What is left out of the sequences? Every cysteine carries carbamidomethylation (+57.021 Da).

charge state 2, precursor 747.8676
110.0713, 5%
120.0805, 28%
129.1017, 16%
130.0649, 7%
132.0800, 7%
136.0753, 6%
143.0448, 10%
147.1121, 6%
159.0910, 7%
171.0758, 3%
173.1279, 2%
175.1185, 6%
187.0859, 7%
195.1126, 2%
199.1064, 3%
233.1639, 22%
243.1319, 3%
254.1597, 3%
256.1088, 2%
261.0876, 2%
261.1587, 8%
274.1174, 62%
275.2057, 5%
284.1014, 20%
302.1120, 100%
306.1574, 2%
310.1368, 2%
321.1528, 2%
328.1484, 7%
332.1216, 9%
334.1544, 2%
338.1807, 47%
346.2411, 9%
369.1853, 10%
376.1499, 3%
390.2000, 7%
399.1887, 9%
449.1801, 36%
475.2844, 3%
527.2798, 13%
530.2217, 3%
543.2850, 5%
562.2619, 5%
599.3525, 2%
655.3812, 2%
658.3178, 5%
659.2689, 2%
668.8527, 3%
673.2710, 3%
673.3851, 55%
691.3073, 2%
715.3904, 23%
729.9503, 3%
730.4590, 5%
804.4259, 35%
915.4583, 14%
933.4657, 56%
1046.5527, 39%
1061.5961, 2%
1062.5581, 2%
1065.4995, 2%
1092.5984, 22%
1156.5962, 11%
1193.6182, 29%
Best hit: DWFIEMPTEAKK (99%)
Molecular formula: C69H103N15O20S | Monoisotopic mass: 1493.7225 Da | Matched intensity: 73% | Bond coverage: 9 of 11 | Residues the ladder does not order: D1-W2, P7-T8
Fragment annotation: 147.1121 = y1; 275.2057 = y2; 346.2411 = y3; 475.2844 = y4; 673.3851 = y6; 804.4259 = y7; 933.4657 = y8; 1046.5527 = y9; 1193.6182 = y10; 302.1120 = b2; 449.1801 = b3; 562.2619 = b4; 691.3073 = b5; 129.1017 = y1-H2O; 655.3812 = y6-H2O; 915.4583 = y8-H2O; 284.1014 = b2-H2O; 274.1174 = a2; 199.1064 = internal PT; 233.1639 = internal FI-CO; 243.1319 = internal IE; 261.0876 = internal EM; 261.1587 = internal FI; 306.1574 = internal WF-CO; 310.1368 = internal PTE-H2O; 328.1484 = internal PTE; 334.1544 = internal WF; 390.2000 = internal FIE; 399.1887 = internal PTEA; 527.2798 = internal PTEAK; 120.0805 = imm. F; 159.0910 = imm. W

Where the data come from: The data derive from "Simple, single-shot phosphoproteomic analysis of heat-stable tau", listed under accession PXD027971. The study covers Macaca mulatta and Rattus norvegicus. The proteins had been digested by trypsin. The spectra were recorded on Q Exactive.